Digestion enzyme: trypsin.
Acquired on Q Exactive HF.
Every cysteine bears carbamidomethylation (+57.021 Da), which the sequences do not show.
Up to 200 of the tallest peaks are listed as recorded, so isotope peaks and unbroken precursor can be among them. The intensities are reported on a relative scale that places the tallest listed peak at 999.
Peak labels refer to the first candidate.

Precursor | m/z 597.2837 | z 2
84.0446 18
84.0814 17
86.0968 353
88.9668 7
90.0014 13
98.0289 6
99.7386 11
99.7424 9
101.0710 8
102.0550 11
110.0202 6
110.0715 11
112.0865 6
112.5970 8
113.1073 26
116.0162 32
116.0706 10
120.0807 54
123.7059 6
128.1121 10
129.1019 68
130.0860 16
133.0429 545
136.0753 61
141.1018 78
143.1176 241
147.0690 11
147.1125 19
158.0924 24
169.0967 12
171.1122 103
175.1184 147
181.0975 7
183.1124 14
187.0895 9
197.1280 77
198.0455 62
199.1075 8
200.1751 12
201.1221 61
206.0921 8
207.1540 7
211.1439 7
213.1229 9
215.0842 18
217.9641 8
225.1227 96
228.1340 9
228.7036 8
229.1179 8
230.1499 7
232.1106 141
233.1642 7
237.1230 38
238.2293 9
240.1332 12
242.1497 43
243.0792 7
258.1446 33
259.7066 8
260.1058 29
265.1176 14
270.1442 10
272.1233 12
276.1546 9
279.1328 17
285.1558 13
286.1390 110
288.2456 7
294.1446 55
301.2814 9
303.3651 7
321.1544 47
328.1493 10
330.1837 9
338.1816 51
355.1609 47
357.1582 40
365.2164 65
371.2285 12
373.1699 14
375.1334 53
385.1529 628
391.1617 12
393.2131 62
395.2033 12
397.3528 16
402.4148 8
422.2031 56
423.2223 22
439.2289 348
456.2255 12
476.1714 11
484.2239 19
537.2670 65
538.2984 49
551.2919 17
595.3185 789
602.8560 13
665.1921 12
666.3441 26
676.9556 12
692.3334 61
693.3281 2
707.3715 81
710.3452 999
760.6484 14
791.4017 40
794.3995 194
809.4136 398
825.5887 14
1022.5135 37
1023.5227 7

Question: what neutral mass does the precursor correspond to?
Multiplying (m/z − 1.00728) by 2 gives a neutral mass of 1192.553 Da.

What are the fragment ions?
  175.12 y1+
  338.18 y2+
  439.23 y3+
  538.30 y4+
  595.32 y5+
  710.35 y6+
  809.41 y7+
  225.12 b2+
  385.15 b3+
  484.22 b4+
  158.09 y1-NH3+
  321.15 y2-NH3+
  422.20 y3-NH3+
  692.33 y6-H2O+
  791.40 y7-H2O+
  84.04 a1+
  197.13 a2+
  357.16 a3+
  456.23 a4+
  183.11 internal VT-H2O
  201.12 internal VT
  232.11 internal CV-CO
  237.12 internal TY-CO
  240.13 internal GVT-H2O
  258.14 internal GVT
  260.11 internal CV
  265.12 internal TY
  272.12 internal VDG
  373.17 internal DGVT
  375.13 internal CVD
  86.10 Imm-L/I
  101.07 Imm-Q
  112.09 Imm-R-NH3
  133.04 Imm-C(cam)
  136.08 Imm-Y

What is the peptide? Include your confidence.
  (pyro)-QLCVDGVTYR (near certain)
Probable co-eluting peptide: GLDLSGINFEK (2+), giving y1+ 147.11, b2+ 171.11, y2+ 276.15, b3+ 286.14, y3+ 423.22, y4+ 537.27, y6+ 707.37, y7+ 794.40, y9+ 1022.51